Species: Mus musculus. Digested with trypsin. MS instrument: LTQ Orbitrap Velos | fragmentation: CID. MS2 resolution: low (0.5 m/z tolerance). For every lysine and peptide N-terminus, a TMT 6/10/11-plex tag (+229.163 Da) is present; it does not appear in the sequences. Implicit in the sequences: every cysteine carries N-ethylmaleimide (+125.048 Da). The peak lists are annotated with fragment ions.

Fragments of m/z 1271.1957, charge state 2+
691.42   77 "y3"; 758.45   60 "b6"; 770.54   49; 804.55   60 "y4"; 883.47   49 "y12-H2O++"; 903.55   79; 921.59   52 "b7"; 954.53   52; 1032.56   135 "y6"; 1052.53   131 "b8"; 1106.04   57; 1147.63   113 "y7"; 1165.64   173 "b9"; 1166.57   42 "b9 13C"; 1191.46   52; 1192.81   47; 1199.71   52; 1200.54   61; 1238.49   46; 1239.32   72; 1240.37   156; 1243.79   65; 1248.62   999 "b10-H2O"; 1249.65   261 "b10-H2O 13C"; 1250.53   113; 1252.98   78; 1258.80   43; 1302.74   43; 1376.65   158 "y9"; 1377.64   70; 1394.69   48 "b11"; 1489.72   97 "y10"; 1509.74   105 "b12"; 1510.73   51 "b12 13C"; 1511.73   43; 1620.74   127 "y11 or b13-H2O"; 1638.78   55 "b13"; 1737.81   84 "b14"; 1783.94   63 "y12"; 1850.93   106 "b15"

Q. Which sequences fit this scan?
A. AVIGSTYMLTQDEVLWEK (confidence 0.99)

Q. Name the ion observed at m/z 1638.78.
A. m/z 1638.78 is identified as b13, representing the first 13 residues (AVIGSTYMLTQDE), charge 1+.